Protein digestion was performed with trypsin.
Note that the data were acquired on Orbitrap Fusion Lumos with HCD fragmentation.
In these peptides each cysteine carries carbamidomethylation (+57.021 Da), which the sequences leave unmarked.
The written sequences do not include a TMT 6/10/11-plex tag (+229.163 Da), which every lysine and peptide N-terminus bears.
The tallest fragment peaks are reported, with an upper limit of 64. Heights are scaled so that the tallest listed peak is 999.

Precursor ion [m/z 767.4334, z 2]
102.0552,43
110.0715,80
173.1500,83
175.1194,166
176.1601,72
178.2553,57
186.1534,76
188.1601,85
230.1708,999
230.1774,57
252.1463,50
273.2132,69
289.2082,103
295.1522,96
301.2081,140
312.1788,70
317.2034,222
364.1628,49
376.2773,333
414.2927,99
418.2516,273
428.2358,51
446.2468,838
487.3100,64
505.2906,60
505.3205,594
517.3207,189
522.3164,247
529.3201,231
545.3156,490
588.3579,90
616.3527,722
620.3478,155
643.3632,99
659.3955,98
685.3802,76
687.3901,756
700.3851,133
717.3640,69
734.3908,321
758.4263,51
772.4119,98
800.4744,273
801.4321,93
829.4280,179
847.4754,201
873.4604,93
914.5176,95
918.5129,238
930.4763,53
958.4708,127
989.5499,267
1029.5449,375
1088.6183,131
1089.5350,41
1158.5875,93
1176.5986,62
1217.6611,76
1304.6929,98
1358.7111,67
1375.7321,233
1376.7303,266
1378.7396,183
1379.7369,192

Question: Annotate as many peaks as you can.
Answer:
m/z 102.0552: immonium E
m/z 230.1708: tag ion
m/z 289.2082: a_1
m/z 317.2034: b_1
m/z 376.2773: y_1
m/z 418.2516: a_2
m/z 428.2358: b_2-H2O
m/z 446.2468: b_2
m/z 487.3100: y_2-H2O
m/z 505.3205: y_2
m/z 517.3207: a_3
m/z 545.3156: b_3
m/z 588.3579: a_4
m/z 616.3527: b_4
m/z 620.3478: y_3
m/z 659.3955: a_5
m/z 687.3901: b_5
m/z 717.3640: y_4-NH3
m/z 734.3908: y_4
m/z 758.4263: prec-H2O 2+
m/z 800.4744: b_6
m/z 847.4754: y_5
m/z 914.5176: b_7
m/z 918.5129: y_6
m/z 989.5499: y_7
m/z 1029.5449: b_8
m/z 1088.6183: y_8
m/z 1158.5875: b_9
m/z 1217.6611: y_9

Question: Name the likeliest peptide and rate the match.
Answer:
1. SEVAAINDEK (confident)